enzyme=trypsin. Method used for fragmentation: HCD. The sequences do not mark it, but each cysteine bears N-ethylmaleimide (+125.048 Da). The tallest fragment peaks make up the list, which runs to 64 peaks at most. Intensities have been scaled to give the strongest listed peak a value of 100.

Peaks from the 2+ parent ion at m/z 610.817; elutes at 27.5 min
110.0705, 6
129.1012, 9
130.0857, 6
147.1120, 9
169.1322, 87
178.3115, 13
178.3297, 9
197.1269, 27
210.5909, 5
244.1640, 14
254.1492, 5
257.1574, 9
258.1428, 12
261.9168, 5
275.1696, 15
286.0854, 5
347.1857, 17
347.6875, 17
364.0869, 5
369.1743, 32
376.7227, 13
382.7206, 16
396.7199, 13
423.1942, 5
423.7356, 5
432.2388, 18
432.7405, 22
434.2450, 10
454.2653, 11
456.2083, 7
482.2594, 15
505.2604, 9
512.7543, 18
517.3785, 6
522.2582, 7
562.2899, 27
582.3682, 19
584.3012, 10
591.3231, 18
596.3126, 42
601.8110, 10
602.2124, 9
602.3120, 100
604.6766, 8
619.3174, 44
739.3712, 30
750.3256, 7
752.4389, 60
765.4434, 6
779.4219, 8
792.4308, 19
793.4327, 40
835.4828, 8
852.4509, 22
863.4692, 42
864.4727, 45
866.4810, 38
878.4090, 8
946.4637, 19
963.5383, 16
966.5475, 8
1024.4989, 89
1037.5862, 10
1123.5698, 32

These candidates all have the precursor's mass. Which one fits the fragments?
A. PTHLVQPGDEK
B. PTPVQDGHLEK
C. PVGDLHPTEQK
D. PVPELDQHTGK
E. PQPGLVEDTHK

Option C, PVGDLHPTEQK.

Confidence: very high
Peak identities: 110.0705 imm H | 129.1012 y1-H2O | 130.0857 y1-NH3 | 147.1120 y1 | 169.1322 a2 | 197.1269 b2 | 254.1492 b3 | 257.1574 y2-H2O | 258.1428 y2-NH3 | 275.1696 y2 | 369.1743 b4 | 423.1942 int GDLH | 454.2653 a5 | 456.2083 int PTEQ | 482.2594 b5 | 505.2604 y4 | 512.7543 y9²⁺ | 562.2899 y10²⁺ | 584.3012 y5-H2O | 591.3231 a6 | 601.8110 precursor-H2O²⁺ | 602.3120 y5 | 619.3174 b6 | 739.3712 y6 | 852.4509 y7 | 946.4637 b9 | 1024.4989 y9 | 1123.5698 y10